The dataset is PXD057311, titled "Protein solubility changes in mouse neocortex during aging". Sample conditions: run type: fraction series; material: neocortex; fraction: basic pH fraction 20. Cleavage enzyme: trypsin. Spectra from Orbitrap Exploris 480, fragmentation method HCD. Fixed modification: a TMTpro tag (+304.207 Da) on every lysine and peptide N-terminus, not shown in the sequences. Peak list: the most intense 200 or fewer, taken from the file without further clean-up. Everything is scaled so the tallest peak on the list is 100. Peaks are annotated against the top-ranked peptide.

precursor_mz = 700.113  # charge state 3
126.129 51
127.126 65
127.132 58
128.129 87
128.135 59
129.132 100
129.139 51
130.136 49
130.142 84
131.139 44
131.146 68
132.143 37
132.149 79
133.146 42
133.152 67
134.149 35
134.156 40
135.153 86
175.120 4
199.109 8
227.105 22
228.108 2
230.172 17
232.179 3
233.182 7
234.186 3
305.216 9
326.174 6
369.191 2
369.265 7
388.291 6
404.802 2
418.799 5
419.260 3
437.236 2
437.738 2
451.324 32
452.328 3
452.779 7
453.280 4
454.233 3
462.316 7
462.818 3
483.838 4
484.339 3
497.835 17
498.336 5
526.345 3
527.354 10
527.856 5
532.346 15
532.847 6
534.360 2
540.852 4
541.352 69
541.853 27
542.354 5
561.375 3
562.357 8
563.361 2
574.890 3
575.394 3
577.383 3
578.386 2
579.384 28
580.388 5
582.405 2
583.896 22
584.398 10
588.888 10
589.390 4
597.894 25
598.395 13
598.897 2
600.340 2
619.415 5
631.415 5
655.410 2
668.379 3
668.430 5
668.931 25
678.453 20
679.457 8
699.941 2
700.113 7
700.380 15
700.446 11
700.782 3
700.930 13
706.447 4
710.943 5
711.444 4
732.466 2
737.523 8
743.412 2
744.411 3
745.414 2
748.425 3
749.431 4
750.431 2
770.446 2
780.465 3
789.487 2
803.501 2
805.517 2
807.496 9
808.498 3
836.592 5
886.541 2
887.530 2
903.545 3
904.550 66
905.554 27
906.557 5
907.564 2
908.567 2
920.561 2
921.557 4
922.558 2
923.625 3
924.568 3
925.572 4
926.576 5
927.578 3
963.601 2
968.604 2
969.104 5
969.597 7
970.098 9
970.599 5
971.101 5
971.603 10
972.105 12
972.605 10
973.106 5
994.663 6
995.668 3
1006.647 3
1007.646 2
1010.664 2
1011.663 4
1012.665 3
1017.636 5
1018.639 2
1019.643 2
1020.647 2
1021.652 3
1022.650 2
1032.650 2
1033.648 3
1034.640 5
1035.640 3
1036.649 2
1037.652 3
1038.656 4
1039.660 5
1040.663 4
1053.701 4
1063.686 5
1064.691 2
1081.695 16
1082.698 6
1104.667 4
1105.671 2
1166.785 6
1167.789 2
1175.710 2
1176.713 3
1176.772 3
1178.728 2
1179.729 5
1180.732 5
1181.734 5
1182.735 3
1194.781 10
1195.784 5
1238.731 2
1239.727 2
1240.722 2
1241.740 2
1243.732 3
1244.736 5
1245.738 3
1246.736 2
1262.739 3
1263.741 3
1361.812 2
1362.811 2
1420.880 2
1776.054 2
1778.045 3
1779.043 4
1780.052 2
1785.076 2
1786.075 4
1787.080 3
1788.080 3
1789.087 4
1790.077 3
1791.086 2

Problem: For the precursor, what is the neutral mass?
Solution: 2097.317 Da, where the mass equals 3 times (m/z − 1.00728).

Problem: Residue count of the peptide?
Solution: It contains 11 residues.

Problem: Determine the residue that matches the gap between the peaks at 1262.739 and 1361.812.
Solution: The spacing of 99.073 matches valine (V), whose residue mass is 99.068.

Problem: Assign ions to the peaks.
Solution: 129.13 -> tag reporter, 128.13 -> tag reporter, 135.15 -> tag reporter, 130.14 -> tag reporter, 132.15 -> tag reporter, 541.35 -> b5^2+, 131.15 -> tag reporter, 133.15 -> tag reporter, 904.55 -> y5, 127.13 -> tag reporter, 128.14 -> tag reporter, 127.13 -> tag reporter, 129.14 -> tag reporter, 126.13 -> tag reporter, 130.14 -> tag reporter, 131.14 -> tag reporter, 133.15 -> tag reporter, 134.16 -> tag reporter, 132.14 -> tag reporter, 134.15 -> tag reporter, 451.32 -> y1, 579.38 -> y2, 541.85 -> b5^2+ M+1, 905.55 -> y5 M+1, 597.89 -> b6^2+, 227.11 -> internal-PE, 678.45 -> y3, 497.84 -> b4^2+, 1081.70 -> b5, 532.35 -> b5-H2O^2+, 598.40 -> b6^2+ M+1, 700.45 -> precursor^3+ M+1, 588.89 -> b6-H2O^2+, 1194.78 -> b6, 807.50 -> y4, 305.22 -> cleaved tag, 199.11 -> internal-PE-CO, 562.36 -> y2-NH3, 737.52 -> b1, 679.46 -> y3 M+1, 700.11 -> precursor^3+, 462.32 -> b3^2+, 452.78 -> y5^2+, 369.27 -> b1^2+, 994.66 -> b4, 326.17 -> internal-PEV, 1166.79 -> a6, 1082.70 -> b5 M+1, 532.85 -> b5-H2O^2+ M+1, 498.34 -> b4^2+ M+1, 1063.69 -> b5-H2O, 906.56 -> y5 M+2, 580.39 -> y2 M+1, 418.80 -> b2^2+, 1244.74 -> y9-H2O, 1017.64 -> y6, 1195.78 -> b6 M+1, 710.94 -> b8^2+, 836.59 -> b2, 542.35 -> b5^2+ M+2, 1104.67 -> y7, 1053.70 -> a5, 711.44 -> b8^2+ M+1, 589.39 -> b6-H2O^2+ M+1, 453.28 -> y5^2+ M+1, 454.23 -> internal-PEVQ, 452.33 -> y1 M+1, 462.82 -> b3^2+ M+1, 808.50 -> y4 M+1, 923.63 -> b3, 1176.77 -> b6-H2O, 1176.71 -> y8 M+1, 1262.74 -> y9, 1245.74 -> y9-H2O M+1, 700.78 -> precursor^3+ M+2, 1263.74 -> y9 M+1, 561.38 -> y2-H2O, 995.67 -> b4 M+1, 907.56 -> y5 M+3, 1175.71 -> y8, 1420.88 -> b8, 1064.69 -> b5-H2O M+1, 1018.64 -> y6 M+1, 1167.79 -> a6 M+1, 1361.81 -> y10, 228.11 -> internal-PE M+1, 1246.74 -> y9-H2O M+2, 563.36 -> y2-NH3 M+1, 789.49 -> y4-H2O, 598.90 -> b6^2+ M+2, 1362.81 -> y10 M+1, 887.53 -> y5-NH3, 1020.65 -> y6 M+3, 886.54 -> y5-H2O, 1105.67 -> y7 M+1, 1019.64 -> y6 M+2

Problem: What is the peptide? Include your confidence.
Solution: KVSASIPEVQK, 0.99

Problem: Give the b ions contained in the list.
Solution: b1, b2, b3, b4, b5, b6 and b8.

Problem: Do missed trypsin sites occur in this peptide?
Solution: 1 skipped, after K1.